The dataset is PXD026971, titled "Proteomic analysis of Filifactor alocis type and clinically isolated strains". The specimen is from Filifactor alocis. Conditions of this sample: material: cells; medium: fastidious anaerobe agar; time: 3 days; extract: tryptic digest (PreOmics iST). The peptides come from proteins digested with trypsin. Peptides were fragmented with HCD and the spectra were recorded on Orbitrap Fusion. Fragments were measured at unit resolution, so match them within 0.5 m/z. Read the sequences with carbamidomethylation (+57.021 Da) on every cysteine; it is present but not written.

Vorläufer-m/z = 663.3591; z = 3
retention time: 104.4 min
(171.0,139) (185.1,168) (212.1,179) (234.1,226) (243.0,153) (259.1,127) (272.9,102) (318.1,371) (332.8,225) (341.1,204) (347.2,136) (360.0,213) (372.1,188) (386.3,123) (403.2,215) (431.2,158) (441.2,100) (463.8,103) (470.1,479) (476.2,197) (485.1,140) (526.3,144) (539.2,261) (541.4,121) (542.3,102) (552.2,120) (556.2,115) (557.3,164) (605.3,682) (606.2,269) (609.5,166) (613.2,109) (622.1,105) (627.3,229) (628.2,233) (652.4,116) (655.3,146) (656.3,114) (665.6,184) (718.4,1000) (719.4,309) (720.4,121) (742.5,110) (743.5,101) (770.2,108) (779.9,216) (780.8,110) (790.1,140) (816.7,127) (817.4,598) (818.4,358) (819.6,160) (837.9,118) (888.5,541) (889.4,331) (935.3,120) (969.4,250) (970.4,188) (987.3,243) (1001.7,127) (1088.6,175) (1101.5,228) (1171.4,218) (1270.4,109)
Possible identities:
* LGFLPNEESLAVLEEISK [very high]
Modified residues: none
Mass error: +2.1 ppm
Explained intensity: 43%
Source protein: Alanine racemase (alr, D6GTD8)
Protein positions: 145-162
Taxon: Filifactor alocis
Observed mass: 1987.055 Da
Residues whose order the peaks leave open: L1-G2, P5-E7, S17-K18
Assignments:
171.0 → b2
234.1 → y2
318.1 → b3
347.2 → y3
431.2 → b4
476.2 → y4
605.3 → y5
606.2 → y5 13C
609.5 → y11(2+)
718.4 → y6
719.4 → y6 13C
817.4 → y7
818.4 → y7 13C
888.5 → y8
889.4 → y8 13C
1001.7 → y9
1088.6 → y10